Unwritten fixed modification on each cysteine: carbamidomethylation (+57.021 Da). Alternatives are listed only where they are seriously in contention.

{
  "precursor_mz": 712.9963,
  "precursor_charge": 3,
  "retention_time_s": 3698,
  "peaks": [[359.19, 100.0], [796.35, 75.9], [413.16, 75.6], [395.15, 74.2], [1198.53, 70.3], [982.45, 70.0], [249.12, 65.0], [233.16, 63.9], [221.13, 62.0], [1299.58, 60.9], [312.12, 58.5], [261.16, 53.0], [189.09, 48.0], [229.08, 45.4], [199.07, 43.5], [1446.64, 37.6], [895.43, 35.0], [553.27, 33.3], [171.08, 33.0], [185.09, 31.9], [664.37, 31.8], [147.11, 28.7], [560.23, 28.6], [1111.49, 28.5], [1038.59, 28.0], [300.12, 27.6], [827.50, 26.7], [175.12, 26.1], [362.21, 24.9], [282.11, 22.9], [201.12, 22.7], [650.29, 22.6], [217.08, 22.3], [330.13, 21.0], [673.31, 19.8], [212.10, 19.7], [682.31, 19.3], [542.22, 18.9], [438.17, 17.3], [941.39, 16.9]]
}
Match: [+42.0106]-ADTTFLFTSESVNEGHPDK (prob. 99%)
PTMs: acetylation on the N-terminus
Molecular formula: C93H137N23O35
Monoisotopic mass: 2135.9647 Da
Precursor error: +1.1 ppm
Share of listed intensity explained: 78%
Bond coverage: 13 of 18
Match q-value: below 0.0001
Source protein: S-adenosylmethionine synthase (PHATRDRAFT_bd913, B7S466)
Location: 2-20
Species: Phaeodactylum tricornutum
Observed mass: 2135.967 Da
Stretches of unproven order: A1-D2, T4-L6, G15-H16, P17-D18
Identified fragments:
- y1, 147.11
- y3, 359.19
- y5, 553.27
- y6, 682.31
- y7, 796.35
- y8, 895.43
- y9, 982.45
- y10, 1111.49
- y11, 1198.53
- y12, 1299.58
- y12++, 650.29
- y13, 1446.64
- b2, 229.08
- b3, 330.13
- b3-H2O, 312.12
- b4-H2O, 413.16
- b5-H2O, 560.23
- b6-H2O, 673.31
- TS-H2O internal, 171.08
- TS internal, 189.09
- DT-H2O internal, 199.07
- DT internal, 217.08
- TF-CO internal, 221.13
- FL-CO internal, 233.16
- TF internal, 249.12
- FL internal, 261.16
- TFL internal, 362.21
- NEGH internal, 438.17

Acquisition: Source species: Phaeodactylum tricornutum. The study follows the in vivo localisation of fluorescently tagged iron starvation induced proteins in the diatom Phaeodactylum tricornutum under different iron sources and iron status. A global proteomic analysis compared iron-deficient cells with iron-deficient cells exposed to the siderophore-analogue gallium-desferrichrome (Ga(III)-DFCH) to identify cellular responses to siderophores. Conditions of this sample: material: cells. The proteins were cleaved with trypsin. Mass spectrometer used: Q Exactive Plus.